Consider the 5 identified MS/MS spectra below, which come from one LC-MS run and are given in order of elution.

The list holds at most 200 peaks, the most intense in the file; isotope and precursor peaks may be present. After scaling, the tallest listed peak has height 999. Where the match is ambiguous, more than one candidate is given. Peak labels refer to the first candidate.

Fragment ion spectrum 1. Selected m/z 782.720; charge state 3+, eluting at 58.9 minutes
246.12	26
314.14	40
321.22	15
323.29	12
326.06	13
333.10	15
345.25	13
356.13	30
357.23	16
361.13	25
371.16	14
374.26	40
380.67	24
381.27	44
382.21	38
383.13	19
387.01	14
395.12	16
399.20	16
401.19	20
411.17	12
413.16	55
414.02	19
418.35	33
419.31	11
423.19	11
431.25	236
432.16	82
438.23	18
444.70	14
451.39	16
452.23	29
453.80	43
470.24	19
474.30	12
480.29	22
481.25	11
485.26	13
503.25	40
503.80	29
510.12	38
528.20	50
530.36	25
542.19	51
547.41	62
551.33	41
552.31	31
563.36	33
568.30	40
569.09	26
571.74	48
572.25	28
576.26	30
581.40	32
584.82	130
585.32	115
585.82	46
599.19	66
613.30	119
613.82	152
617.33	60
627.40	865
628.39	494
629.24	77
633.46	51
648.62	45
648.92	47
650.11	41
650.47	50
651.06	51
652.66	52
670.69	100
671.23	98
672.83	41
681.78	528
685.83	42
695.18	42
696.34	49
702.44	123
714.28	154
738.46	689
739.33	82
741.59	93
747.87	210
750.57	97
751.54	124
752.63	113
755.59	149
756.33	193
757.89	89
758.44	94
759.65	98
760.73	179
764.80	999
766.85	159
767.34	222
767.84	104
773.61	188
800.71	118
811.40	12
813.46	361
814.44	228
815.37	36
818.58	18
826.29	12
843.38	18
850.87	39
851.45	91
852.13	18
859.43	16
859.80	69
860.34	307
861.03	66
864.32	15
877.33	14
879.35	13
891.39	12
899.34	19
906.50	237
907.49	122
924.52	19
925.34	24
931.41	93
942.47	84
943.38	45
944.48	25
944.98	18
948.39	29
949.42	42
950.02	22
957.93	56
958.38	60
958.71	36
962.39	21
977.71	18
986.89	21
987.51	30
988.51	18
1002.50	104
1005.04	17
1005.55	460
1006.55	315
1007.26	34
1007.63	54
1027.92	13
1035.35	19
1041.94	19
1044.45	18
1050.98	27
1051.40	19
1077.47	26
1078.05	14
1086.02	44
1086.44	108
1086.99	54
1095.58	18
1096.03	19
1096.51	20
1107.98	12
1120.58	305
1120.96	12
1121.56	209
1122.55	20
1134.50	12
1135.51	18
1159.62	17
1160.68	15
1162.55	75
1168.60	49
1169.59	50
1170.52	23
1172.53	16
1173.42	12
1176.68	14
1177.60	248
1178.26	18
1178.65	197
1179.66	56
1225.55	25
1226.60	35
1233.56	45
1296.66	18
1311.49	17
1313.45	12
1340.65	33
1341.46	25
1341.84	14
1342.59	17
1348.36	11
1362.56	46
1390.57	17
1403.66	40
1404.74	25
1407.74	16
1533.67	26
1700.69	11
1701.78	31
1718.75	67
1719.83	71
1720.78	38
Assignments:
246.12  y2 +AR
374.26  y3 +Q
431.25  y4 +G
530.36  y5 +V
627.40  y6 +P
756.33  y7 +E
813.46  y8 +G
942.47  y9 +E
1168.60  y11 +PE
584.82  y11 2+
1225.55  y12 +G
613.30  y12 2+
1340.65  y13 +D
670.69  y13 2+
418.35  b1 +[TMTpro]-L
547.41  b2 +E
906.50  b5 +TEE
1005.55  b6 +V
1120.58  b7 +D
1177.60  b8 +G
1403.66  b10 +PE
702.44  b10 2+
767.34  b11 2+ +E
1718.75  b13 +GE
860.34  b13 2+
957.93  b15 2+ +PV
1086.44  b18 2+ +GQA
987.51  b6-H2O
757.89  b11-H2O 2+
419.31  b1 isotope
432.16  y4 isotope
814.44  y8 isotope
907.49  b5 isotope
943.38  y9 isotope
988.51  b6-H2O isotope
1006.55  b6 isotope
1341.46  y13 isotope
1404.74  b10 isotope
1719.83  b13 isotope
Top candidate: [TMTpro]-LETEEVDGPEEGEPVGQAR at M+1 [very high]
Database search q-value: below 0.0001
Neutral mass: 2345.138 Da (M+1 peak)

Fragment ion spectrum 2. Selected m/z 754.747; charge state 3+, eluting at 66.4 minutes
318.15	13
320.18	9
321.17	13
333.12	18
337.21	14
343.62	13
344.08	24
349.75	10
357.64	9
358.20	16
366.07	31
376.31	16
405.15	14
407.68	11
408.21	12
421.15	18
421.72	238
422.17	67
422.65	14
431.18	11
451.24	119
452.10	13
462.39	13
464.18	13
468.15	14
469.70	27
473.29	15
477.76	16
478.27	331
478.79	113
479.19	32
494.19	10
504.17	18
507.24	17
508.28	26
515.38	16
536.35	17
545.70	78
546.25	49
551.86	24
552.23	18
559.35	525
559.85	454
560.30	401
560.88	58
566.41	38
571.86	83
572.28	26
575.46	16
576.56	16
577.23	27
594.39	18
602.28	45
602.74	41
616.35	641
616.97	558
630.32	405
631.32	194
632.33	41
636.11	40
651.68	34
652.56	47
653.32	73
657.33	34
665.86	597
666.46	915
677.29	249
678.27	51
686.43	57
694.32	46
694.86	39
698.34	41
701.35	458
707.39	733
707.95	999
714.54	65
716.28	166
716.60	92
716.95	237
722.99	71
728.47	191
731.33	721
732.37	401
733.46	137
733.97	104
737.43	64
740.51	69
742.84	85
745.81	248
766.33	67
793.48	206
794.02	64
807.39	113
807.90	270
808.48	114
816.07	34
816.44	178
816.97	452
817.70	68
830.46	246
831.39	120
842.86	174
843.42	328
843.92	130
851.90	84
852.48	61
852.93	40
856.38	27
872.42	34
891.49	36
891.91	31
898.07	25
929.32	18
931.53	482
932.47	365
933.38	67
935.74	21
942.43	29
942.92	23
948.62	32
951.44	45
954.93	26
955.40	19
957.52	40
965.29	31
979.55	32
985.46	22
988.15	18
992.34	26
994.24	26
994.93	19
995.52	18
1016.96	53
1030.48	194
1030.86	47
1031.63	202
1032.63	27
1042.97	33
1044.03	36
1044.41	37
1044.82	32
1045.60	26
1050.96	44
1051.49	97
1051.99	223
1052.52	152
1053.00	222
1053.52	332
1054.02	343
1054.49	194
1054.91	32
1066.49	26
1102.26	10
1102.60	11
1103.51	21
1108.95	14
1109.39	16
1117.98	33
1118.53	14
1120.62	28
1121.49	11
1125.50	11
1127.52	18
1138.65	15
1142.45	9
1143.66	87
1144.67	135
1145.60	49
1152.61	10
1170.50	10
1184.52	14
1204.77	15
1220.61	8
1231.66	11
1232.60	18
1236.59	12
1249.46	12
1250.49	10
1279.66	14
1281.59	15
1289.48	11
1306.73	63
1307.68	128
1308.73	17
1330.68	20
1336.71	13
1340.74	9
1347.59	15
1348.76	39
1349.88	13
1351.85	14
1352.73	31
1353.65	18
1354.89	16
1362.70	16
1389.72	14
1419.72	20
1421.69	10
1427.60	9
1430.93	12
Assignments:
559.35  y5
630.32  y6 +A
731.33  y7 +T
830.46  y8 +V
931.53  y9 +T
1030.48  y10 +V
1143.66  y11 +L
1306.73  y12 +Y
421.72  b6 2+
478.27  b7 2+ +L
559.85  b8 2+ +Y
616.35  b9 2+ +L
1330.68  b10 +V
665.86  b10 2+
716.28  b11 2+ +T
816.44  b13 2+ +VT
851.90  b14 2+ +A
1044.03  b18 2+
707.39  b11-H2O 2+
807.39  b13-H2O 2+
842.86  y15 2+ or b14-H2O 2+
631.32  y6 isotope
732.37  y7 isotope
831.39  y8 isotope
932.47  y9 isotope
Top candidate: [TMTpro]-SAGGHQLYLVTVTAPESAR at M+1 [very high]
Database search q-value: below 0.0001
Neutral mass: 2261.219 Da (M+1 peak)

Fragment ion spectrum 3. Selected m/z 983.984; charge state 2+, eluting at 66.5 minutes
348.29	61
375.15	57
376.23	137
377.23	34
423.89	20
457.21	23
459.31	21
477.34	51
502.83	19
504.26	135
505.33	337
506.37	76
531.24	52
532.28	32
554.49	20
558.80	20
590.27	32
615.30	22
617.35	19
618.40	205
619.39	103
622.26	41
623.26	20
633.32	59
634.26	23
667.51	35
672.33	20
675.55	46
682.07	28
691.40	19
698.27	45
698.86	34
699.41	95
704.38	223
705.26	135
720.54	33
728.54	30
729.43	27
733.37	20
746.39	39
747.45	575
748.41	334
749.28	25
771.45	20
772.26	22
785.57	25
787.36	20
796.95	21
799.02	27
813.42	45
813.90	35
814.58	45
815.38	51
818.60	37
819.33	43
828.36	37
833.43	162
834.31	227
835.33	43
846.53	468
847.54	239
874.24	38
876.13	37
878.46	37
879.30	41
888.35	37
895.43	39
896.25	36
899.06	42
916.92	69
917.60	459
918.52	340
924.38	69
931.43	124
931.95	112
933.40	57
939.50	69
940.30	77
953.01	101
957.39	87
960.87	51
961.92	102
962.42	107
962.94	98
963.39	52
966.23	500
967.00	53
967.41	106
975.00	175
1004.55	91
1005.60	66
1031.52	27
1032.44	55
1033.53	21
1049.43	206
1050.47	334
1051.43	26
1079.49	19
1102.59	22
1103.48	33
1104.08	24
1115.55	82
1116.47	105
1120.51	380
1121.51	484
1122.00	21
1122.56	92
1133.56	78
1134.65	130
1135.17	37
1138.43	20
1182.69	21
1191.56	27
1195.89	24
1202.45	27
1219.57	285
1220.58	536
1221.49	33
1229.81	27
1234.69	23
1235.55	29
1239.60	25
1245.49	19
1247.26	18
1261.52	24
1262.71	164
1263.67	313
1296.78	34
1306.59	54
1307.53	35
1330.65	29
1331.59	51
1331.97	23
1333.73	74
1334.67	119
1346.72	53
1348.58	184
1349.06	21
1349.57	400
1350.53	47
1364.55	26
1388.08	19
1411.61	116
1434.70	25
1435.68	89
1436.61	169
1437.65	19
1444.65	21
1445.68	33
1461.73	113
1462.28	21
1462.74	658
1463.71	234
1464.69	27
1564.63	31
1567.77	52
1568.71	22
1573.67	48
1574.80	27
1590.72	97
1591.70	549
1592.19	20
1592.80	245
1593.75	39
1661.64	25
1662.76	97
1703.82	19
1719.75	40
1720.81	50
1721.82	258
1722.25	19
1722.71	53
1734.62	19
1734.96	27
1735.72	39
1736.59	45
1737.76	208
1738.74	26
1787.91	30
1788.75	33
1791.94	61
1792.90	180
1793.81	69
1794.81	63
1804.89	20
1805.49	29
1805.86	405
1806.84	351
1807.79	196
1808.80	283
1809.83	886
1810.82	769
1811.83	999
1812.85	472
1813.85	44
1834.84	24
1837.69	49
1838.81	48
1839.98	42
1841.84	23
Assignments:
375.15  y3 +EAR
504.26  y4 +E
633.32  y5 +E
704.38  y6 +A
833.43  y7 +E
962.42  y8 +E
1049.43  y9 +S
1120.51  y10 +A
1219.57  y11 +V
1348.58  y12 +E
1461.73  y13 +L
1590.72  y14 +E
376.23  b1 +[TMTpro]-A
505.33  b2 +E
618.40  b3 +L
747.45  b4 +E
846.53  b5 +V
917.60  b6 +A
1004.55  b7 +S
1133.56  b8 +E
1262.71  b9 +E
1333.73  b10 +A
1462.74  b11 +E
1591.70  b12 +E
1720.81  b13 +E
1791.94  b14 +A
615.30  y5-H2O
815.38  y7-H2O
1031.52  y9-H2O
1032.44  y9-NH3
1102.59  y10-H2O
1103.48  y10-NH3
1330.65  y12-H2O
1331.59  y12-NH3
1115.55  b8-H2O
348.29  a1
477.34  a2
818.60  a5
377.23  b1 isotope
506.37  b2 isotope
619.39  b3 isotope
634.26  y5 isotope
748.41  b4 isotope
847.54  b5 isotope
918.52  b6 isotope
1005.60  b7 isotope
1033.53  y9-NH3 isotope
1463.71  b11 isotope
Top candidate: [TMTpro]-AELEVASEEAEEEAR at M+1 [very high]
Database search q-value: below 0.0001
Neutral mass: 1965.953 Da (M+1 peak)

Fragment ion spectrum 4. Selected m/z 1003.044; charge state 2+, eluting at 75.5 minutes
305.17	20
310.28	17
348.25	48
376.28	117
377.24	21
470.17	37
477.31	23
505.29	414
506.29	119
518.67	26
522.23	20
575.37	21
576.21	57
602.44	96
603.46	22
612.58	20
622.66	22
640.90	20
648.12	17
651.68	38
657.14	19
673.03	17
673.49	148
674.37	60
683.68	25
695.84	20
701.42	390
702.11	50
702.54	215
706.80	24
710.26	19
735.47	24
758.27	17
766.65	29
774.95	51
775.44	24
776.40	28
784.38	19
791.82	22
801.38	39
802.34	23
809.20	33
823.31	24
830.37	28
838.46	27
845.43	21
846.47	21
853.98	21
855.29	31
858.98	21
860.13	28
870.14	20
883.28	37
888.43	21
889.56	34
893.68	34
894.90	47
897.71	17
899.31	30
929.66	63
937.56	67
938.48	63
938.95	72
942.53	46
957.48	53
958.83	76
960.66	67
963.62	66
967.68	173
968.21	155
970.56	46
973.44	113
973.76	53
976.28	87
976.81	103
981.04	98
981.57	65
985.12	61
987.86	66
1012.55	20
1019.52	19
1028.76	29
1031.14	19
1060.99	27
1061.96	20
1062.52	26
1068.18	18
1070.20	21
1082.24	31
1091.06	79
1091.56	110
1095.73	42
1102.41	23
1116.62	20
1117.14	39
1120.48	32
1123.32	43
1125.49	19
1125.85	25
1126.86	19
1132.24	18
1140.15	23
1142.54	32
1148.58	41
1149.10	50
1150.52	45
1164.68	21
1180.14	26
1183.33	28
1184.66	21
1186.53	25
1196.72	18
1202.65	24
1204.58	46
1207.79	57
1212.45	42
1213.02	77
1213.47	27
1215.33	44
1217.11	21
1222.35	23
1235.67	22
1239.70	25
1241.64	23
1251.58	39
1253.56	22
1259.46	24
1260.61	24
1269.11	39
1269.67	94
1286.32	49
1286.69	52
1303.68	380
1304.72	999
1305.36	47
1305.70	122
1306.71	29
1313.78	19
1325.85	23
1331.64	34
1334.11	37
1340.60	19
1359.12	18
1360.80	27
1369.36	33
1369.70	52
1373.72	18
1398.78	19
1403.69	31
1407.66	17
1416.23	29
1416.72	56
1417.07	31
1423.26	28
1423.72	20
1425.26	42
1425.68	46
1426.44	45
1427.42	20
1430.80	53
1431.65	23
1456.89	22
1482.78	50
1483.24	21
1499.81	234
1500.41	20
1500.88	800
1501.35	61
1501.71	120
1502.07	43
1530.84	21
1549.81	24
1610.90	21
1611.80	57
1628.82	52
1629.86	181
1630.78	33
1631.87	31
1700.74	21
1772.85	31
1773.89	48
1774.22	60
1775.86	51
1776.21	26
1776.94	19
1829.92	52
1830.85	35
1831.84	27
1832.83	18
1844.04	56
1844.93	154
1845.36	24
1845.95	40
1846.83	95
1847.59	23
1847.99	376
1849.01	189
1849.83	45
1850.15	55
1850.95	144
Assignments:
575.37  y5
674.37  y6 +V
775.44  y7 +T
888.43  y8 +L
1303.68  y12
1499.81  y14 +PV
1628.82  y15 +E
376.28  b1 +[TMTpro]-A
505.29  b2 +E
602.44  b3 +P
701.42  b4 +V
1116.62  b8
1530.84  b12
1829.92  b15 +LEG
1286.69  y12-NH3
1482.78  y14-NH3
1611.80  y15-NH3
348.25  a1
477.31  a2
673.49  a4
377.24  b1 isotope
506.29  b2 isotope
603.46  b3 isotope
1830.85  b15 isotope
Top candidate: [TMTpro]-AEPVPGTC[Carbamidomethyl]LTVTLEGR at M+1 [very high]
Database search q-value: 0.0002
Neutral mass: 2004.073 Da (M+1 peak)

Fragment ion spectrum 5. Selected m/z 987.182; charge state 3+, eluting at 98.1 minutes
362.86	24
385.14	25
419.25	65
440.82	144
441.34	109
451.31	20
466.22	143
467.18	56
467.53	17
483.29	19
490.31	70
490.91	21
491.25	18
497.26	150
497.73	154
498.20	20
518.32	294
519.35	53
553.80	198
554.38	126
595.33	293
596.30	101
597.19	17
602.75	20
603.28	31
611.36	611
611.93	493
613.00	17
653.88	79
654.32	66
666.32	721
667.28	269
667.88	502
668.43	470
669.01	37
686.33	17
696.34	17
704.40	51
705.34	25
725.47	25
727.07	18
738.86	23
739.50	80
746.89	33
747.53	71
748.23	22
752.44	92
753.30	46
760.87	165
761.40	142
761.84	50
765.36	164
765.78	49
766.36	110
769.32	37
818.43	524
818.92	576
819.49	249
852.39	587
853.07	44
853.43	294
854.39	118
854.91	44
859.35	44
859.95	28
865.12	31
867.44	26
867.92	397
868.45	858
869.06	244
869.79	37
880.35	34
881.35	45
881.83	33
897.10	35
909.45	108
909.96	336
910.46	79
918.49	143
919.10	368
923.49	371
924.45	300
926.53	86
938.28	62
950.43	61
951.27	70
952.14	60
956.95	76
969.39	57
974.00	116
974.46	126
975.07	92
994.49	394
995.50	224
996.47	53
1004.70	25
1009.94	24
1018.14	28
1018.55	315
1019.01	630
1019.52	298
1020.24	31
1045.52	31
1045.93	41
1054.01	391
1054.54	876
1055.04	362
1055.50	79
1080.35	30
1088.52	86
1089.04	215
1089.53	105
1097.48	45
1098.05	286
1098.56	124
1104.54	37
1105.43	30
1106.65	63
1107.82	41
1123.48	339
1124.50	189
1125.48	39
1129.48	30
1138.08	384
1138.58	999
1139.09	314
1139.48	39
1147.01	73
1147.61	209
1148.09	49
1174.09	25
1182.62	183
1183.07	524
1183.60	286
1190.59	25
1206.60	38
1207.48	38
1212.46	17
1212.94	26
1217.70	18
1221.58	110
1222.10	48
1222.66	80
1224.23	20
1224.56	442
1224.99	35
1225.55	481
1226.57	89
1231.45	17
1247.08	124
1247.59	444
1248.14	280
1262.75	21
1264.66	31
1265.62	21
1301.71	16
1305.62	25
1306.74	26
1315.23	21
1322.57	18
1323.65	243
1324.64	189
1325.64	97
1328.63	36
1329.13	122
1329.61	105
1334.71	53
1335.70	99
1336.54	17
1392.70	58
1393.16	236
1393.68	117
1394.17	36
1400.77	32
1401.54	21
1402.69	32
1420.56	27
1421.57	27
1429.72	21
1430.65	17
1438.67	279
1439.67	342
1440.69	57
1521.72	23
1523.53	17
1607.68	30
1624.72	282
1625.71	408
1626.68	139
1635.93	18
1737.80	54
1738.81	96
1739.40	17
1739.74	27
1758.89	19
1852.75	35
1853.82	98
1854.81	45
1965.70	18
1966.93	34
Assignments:
466.22  y3 +YQR
595.33  y4 +E
666.32  y5 +A
765.36  y6 +V
852.39  y7 +S
923.49  y8 +A
994.49  y9 +A
1123.48  y10 +E
1224.56  y11 +T
1323.65  y12 +V
1438.67  y13 +D
1624.72  y14 +W
1737.80  y15 +I
419.25  b2 +[TMTpro]-GG
518.32  b3 +V
752.44  b5 +PH
440.82  b6 2+ +Q
497.26  b7 2+ +L
1106.65  b8 +L
553.80  b8 2+
611.36  b9 2+ +D
1334.71  b10 +I
667.88  b10 2+
760.87  b11 2+ +W
1635.93  b12 +D
818.92  b12 2+
868.45  b13 2+ +V
1019.01  b16 2+ +TEA
1054.54  b17 2+ +A
1098.05  b18 2+ +S
1147.61  b19 2+ +V
1183.07  b20 2+ +A
1247.59  b21 2+ +E
1329.13  b22 2+ +Y
1393.16  b23 2+ +Q
1206.60  y11-H2O
909.45  b14-H2O 2+
974.00  b15-H2O 2+
1138.08  b19-H2O 2+
490.31  a3
1089.04  b18-NH3 2+ or b18-H2O 2+
1221.58  y21 2+ or b9
467.18  y3 isotope
519.35  b3 isotope
596.30  y4 isotope
667.28  y5 isotope
753.30  b5 isotope
995.50  y9 isotope
1107.82  b8 isotope
1124.50  y10 isotope
1324.64  y12 isotope
Top candidate: [TMTpro]-GGVPHQLLDIWDVTEAASVAEYQR at M+1 [very high]
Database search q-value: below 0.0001
Neutral mass: 2958.524 Da (M+1 peak)

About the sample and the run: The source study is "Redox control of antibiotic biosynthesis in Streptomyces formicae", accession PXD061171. Source organism: Streptomyces formicae. For digestion, trypsin was used. MS/MS on Orbitrap Eclipse, fragmentation by CID. Fragment m/z values are accurate only to about 0.5.